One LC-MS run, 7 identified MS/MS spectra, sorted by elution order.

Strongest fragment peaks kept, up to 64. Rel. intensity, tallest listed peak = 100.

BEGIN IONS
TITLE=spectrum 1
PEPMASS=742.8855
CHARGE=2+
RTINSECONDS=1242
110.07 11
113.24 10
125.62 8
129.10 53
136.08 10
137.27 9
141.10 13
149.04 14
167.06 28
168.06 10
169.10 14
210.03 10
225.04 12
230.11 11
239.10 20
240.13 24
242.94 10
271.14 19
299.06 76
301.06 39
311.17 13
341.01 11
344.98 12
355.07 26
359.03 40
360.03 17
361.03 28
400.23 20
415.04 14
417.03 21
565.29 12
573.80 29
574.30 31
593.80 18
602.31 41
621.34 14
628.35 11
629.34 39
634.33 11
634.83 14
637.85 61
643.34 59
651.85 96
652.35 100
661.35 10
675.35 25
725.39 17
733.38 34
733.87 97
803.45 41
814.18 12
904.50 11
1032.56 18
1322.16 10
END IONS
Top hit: KRDFGAKTQNGVY isolated at M+1
Certainty: 99%
Runners-up: n/a
Mods: none
Calculated mass: 1482.7579 Da
Backbone bonds with an ion: 8 of 12
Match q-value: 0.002
Matched peaks: 136.08 [Imm-Y] | 271.14 [int NGV] | 400.23 [b3] | 565.29 [b10-NH3^2] | 573.80 [b10^2] | 574.30 [b10^2 M+1] | 593.80 [b11-NH3^2] | 602.31 [b11^2] | 643.34 [b12-NH3^2] | 651.85 [b12^2] | 652.35 [b12^2 M+1] | 675.35 [b6] | 733.38 [p-H2O^2] | 733.87 [p-NH3^2] | 803.45 [b7] | 904.50 [b8] | 1032.56 [b9]

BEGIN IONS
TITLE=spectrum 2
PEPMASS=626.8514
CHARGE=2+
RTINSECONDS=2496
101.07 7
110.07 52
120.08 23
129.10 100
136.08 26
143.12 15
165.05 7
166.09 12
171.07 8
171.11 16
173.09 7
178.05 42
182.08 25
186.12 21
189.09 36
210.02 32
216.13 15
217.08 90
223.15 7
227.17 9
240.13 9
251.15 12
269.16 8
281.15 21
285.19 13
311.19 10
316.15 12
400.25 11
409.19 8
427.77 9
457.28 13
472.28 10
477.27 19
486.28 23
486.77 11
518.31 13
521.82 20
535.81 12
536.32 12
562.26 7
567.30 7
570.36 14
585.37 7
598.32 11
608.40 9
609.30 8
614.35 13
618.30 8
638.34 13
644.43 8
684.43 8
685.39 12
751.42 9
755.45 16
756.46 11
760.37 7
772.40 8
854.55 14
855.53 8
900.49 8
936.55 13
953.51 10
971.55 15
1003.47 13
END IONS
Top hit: SEVGKIASKAVY isolated at M+1
Certainty: 99%
Runners-up: n/a
Mods: none
Calculated mass: 1250.6871 Da
Backbone bonds with an ion: 6 of 11
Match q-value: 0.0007
Matched peaks: 136.08 [Imm-Y] | 182.08 [y1] | 189.09 [a2] | 217.08 [b2] | 281.15 [y2] | 285.19 [int VGK] | 316.15 [b3] | 477.27 [b10-H2O^2] | 486.28 [b10^2] | 518.31 [y10^2] | 535.81 [b11^2] | 536.32 [b11^2 M+1] | 614.35 [b6] | 685.39 [b7] | 936.55 [y9] | 971.55 [b10]

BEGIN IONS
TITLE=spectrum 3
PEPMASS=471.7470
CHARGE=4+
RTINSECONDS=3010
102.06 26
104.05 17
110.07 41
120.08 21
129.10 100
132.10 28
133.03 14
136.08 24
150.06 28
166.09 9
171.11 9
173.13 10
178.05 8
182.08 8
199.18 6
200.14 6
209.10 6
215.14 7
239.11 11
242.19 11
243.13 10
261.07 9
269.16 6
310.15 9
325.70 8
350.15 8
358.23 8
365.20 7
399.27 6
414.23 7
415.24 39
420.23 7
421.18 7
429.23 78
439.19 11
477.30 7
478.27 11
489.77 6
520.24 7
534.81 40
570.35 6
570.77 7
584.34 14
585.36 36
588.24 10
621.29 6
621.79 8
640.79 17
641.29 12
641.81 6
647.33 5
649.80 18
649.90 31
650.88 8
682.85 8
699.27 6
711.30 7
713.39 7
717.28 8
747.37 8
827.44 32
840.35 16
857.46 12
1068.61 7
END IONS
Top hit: LKNSRILAGDVETHAEM
Certainty: 90%
Runners-up: n/a
Mods: none
Calculated mass: 1882.9571 Da
Backbone bonds with an ion: 6 of 16
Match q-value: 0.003
Specificity: one end was not made by the enzyme
Matched peaks: 102.06 [Imm-E] | 104.05 [Imm-M] | 110.07 [Imm-H] | 150.06 [y1] | 242.19 [b2] | 310.15 [int THA] | 350.15 [y6-H2O^2] | 439.19 [int ETHA] | 477.30 [b9^2] | 534.81 [b10^2] | 584.34 [b11^2] | 588.24 [y5] | 699.27 [y6-H2O] | 717.28 [y6] | 1068.61 [b10]

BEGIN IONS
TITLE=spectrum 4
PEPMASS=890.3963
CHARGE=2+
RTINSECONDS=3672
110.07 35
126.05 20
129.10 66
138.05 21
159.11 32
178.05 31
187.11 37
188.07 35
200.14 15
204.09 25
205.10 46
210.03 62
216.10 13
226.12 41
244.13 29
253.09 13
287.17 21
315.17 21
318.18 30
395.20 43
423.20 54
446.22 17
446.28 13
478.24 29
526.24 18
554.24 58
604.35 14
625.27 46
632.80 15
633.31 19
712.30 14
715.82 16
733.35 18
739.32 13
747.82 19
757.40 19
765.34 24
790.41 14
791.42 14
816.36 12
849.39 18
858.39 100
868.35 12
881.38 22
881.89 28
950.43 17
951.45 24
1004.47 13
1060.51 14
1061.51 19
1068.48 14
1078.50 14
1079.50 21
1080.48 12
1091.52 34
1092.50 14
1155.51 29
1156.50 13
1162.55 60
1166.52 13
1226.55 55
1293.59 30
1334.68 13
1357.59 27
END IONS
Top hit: GLDHMASSIERM[Oxidation]GQTM
Certainty: 99%
Runners-up: n/a
Mods: oxidation on M12
Calculated mass: 1778.7750 Da
Backbone bonds with an ion: 8 of 15
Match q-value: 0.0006
Specificity: one end was not made by the enzyme
Matched peaks: 110.07 [Imm-H] | 395.20 [a4] | 423.20 [b4] | 526.24 [a5] | 554.24 [b5] | 625.27 [b6] | 712.30 [b7] | 715.82 [y13-CH4SO^2] | 739.32 [y6] | 747.82 [y13^2] | 765.34 [b14^2] | 858.39 [p-CH4SO^2] | 868.35 [y7] | 881.38 [p-H2O^2] | 881.89 [p-NH3^2] | 1068.48 [y9] | 1091.52 [y10-CH4SO] | 1155.51 [y10] | 1162.55 [y11-CH4SO] | 1226.55 [y11] | 1293.59 [y12-CH4SO] | 1357.59 [y12]

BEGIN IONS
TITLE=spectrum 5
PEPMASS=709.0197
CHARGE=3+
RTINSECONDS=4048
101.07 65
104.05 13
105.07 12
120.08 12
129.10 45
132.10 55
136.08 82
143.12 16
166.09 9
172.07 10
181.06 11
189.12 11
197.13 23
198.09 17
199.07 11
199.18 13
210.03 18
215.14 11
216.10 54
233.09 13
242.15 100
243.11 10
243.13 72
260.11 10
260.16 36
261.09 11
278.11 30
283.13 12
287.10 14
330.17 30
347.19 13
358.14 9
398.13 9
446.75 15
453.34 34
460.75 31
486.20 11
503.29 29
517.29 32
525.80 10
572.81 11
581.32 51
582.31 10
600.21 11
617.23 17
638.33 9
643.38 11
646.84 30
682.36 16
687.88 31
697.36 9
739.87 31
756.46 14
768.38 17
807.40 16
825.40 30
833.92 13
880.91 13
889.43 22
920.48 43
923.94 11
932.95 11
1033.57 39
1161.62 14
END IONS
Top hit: YNKKDSALIQMADGNQSQL isolated at M+1
Certainty: 99%
Runners-up: n/a
Mods: none
Calculated mass: 2123.0317 Da
Backbone bonds with an ion: 13 of 18
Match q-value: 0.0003
Matched peaks: 101.07 [Imm-Q] | 104.05 [Imm-M] | 132.10 [y1] | 136.08 [Imm-Y] | 172.07 [int GN] | 198.09 [int QS-H2O] | 216.10 [int QS] | 242.15 [y2-H2O] | 243.11 [int NQ] | 243.13 [y2-NH3] | 260.11 [b2-H2O] | 260.16 [y2] | 261.09 [b2-NH3] | 278.11 [b2] | 287.10 [int DGN] | 330.17 [y3-NH3] | 347.19 [y3] | 358.14 [int ADGN] | 460.75 [b8^2] | 517.29 [b9^2] | 572.81 [b10-NH3^2] | 581.32 [b10^2] | 638.33 [b11-NH3^2] | 646.84 [b11^2] | 682.36 [b12^2] | 739.87 [b13^2] | 768.38 [b14^2] | 807.40 [b7] | 825.40 [b15^2] | 880.91 [b16-NH3^2] | 889.43 [b16^2] | 920.48 [b8] | 923.94 [b17-H2O^2] | 932.95 [b17^2] | 1033.57 [b9] | 1161.62 [b10]

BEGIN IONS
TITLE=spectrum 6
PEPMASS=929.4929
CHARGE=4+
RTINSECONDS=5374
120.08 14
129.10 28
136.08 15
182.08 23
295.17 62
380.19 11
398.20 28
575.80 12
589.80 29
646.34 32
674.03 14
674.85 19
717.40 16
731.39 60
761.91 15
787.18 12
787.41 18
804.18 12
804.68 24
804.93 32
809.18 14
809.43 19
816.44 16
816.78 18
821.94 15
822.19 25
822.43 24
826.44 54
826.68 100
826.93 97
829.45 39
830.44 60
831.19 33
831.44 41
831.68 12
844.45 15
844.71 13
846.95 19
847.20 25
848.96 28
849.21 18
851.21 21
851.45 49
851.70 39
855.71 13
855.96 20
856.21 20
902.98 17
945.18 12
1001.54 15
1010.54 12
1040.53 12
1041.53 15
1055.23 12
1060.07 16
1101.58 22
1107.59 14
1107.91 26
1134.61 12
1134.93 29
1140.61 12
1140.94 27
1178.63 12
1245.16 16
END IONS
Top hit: VGGTTPGKGGQTHLGLPVFNTVKEAKEQTGATASVIY isolated at M+1
Certainty: 90%
Runners-up: n/a
Mods: none
Calculated mass: 3712.9424 Da
Backbone bonds with an ion: 13 of 36
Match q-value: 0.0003
Matched peaks: 120.08 [Imm-F] | 129.10 [a2] | 136.08 [Imm-Y] | 182.08 [y1] | 295.17 [y2] | 398.20 [b5-H2O] | 589.80 [b13^2] | 646.34 [b14^2] | 674.03 [b21^3] | 674.85 [b15^2] | 731.39 [b16^2] | 816.44 [b25^3] | 829.45 [b18^2] | 902.98 [b19^2] | 1001.54 [b21-H2O^2] | 1010.54 [b21^2] | 1041.53 [b12] | 1060.07 [b22^2] | 1107.59 [b34^3]

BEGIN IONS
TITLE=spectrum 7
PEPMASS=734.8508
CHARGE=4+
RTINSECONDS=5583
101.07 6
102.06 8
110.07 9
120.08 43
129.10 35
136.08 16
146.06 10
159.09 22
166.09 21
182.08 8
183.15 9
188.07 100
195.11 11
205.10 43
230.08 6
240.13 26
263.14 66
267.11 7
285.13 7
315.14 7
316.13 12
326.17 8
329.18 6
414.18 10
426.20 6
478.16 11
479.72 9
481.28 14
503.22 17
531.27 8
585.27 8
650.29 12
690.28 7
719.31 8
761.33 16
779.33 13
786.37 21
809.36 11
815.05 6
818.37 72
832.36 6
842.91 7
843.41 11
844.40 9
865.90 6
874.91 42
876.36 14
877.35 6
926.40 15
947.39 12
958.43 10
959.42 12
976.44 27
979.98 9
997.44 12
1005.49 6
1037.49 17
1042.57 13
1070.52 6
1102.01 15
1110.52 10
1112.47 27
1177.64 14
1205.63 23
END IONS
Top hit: EADM[Oxidation]C[Carbamidomethyl]VRRFPLEDIPLDEKEAAQW isolated at M+2
Certainty: 90%
Runners-up: n/a
Mods: oxidation on M4 and carbamidomethylation on C5
Calculated mass: 2933.3688 Da
Backbone bonds with an ion: 7 of 23
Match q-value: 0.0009
Matched peaks: 101.07 [Imm-Q] | 102.06 [a1] | 120.08 [Imm-F] | 159.09 [Imm-W] | 205.10 [y1] | 315.14 [y2-H2O] | 316.13 [y2-NH3] | 326.17 [int DIP] | 329.18 [int KEA] | 479.72 [y8-H2O^2] | 585.27 [y10-NH3^2] | 809.36 [b13-H2O^2] | 818.37 [b13^2] | 844.40 [b21^3] | 865.90 [b14-H2O^2] | 874.91 [b14^2] | 958.43 [y8-H2O] | 976.44 [y8] | 979.98 [b16^2] | 1037.49 [b17^2] | 1102.01 [b18^2]

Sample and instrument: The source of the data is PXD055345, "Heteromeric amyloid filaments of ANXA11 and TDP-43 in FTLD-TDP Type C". Sample species: Homo sapiens. Protein digestion was performed with chymotrypsin. The mass spectrometer used was Q Exactive Plus, with HCD as the fragmentation method.